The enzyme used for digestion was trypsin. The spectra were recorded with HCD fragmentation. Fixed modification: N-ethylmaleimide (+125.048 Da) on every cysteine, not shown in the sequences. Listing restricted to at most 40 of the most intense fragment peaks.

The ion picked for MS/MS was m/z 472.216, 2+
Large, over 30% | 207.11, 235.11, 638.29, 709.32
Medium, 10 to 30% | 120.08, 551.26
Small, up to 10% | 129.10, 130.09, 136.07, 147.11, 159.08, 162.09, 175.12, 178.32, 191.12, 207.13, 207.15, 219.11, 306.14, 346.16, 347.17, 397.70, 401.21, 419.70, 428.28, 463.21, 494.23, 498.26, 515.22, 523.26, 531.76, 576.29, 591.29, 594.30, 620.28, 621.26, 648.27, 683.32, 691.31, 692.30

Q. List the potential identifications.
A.
1) SFASGFGRD - 0.99

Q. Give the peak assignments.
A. 207.11 [a2]; 709.32 [y7]; 638.29 [y6]; 235.11 [b2]; 551.26 [y5]; 120.08 [imm F]; 306.14 [b3]; 494.23 [y4]; 691.31 [y7-H2O]; 347.17 [y3]; 159.08 [int. AS]; 346.16 [y7-H2O++]; 419.70 [y8-H2O++]; 219.11 [int. FA]; 620.28 [y6-H2O]; 191.12 [int. FA-CO]; 692.30 [y7-NH3]; 463.21 [precursor-H2O++]; 621.26 [y6-NH3]

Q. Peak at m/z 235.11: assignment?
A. Peak m/z 235.11 -> b2: the first 2 residues (SF), charge 1+.

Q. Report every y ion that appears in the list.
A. y3, y4, y5, y6 and y7.